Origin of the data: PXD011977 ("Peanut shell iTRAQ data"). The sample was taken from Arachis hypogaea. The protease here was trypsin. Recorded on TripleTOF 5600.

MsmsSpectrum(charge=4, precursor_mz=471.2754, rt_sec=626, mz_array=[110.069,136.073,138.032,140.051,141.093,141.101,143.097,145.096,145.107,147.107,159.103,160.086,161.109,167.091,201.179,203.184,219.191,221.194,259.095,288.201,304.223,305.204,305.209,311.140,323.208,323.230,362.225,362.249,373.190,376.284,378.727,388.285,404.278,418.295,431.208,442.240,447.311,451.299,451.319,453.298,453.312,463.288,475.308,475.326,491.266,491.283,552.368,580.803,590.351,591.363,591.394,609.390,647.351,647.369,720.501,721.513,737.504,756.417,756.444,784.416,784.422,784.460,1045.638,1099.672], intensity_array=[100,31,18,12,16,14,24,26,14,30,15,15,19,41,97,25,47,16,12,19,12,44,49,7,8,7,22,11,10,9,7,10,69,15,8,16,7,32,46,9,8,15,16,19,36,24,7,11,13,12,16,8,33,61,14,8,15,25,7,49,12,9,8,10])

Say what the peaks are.
451.319 -> y1 +K[iTRAQ8plex], 552.368 -> y2 +T, 609.390 -> y3 +G, 491.283 -> b2 +[iTRAQ8plex]-GE, 590.351 -> b3 +V, 647.369 -> b4 +G, 784.422 -> b5 +H, 580.803 -> b8++ +VYN, 463.288 -> a2, 110.069 -> H immonium, 136.073 -> Y immonium

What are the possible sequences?
[iTRAQ8plex]-GEVGHVYNIGTK[iTRAQ8plex]
Estimated probability: 0.99